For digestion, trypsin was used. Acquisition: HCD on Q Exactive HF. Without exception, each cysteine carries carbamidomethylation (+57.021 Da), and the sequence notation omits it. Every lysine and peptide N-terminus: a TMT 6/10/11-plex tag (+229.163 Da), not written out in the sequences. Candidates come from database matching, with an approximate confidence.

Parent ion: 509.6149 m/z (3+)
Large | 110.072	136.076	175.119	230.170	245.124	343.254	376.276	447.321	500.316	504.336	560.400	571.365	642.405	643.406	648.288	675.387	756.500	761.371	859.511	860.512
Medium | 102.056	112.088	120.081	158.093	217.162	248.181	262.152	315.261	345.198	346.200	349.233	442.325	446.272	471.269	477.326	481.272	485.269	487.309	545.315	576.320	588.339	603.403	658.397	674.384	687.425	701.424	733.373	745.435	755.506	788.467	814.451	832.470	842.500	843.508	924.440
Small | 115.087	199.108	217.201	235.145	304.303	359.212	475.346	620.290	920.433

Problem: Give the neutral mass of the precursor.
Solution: Result 1525.823 Da; calc: (m/z − 1.00728) × 3.

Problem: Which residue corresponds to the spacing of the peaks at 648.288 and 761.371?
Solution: It works out to 113.083, which fits leucine or isoleucine (L/I) (residue mass 113.084).

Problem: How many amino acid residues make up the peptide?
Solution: Peptide length = 8 residues.

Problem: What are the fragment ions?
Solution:
mz,ion
376.276,y1 +K
504.336,y2 +Q
603.403,y3 +V
359.212,b1 +E
648.288,b3 +CE
761.371,b4 +L
924.440,b5 +Y
487.309,y2-NH3
620.290,a3
733.373,a4
102.056,imm. E
136.076,imm. Y
230.170,intact tag

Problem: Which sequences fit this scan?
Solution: ECELYVQK - 0.99
Likely interfering peptide: LVEAISR [z=2] - y1 175.119, y2 262.152, b2 442.325, y4 446.272, b3 571.365, b4 642.405, y6 674.384